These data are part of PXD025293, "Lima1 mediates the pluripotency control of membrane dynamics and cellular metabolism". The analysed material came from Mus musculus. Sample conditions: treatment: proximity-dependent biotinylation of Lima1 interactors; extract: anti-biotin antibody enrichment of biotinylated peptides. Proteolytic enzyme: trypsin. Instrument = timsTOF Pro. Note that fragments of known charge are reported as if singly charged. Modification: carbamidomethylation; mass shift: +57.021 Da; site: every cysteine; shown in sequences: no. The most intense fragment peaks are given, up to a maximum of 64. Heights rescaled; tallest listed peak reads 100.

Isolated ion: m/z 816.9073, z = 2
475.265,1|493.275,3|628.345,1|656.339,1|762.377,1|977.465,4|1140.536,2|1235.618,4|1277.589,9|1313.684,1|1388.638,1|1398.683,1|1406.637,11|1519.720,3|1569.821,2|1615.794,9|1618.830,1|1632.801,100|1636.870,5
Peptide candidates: {"LLHEMILVCDAYR": "90%"}
Mods: only the fixed ones
Elemental formula: C72H117N19O20S2
Calculated monoisotopic mass: 1631.8164 Da
Intensity explained: 13%
Cleavages seen: 3 of 12
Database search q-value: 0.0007
From protein: Coatomer subunit beta (Copb1, Q9JIF7)
Position in protein: 94-106
Species: Mus musculus
Assignments:
475.265,1 b4-H2O|493.275,3 b4|628.345,1 unknown|656.339,1 unknown|762.377,1 unknown|977.465,4 unknown|1140.536,2 y9|1235.618,4 unknown|1277.589,9 unknown|1313.684,1 unknown|1388.638,1 y11-H2O|1398.683,1 unknown|1406.637,11 y11|1519.720,3 y12|1569.821,2 unknown|1615.794,9 unknown|1618.830,1 unknown|1632.801,100 unknown|1636.870,5 unknown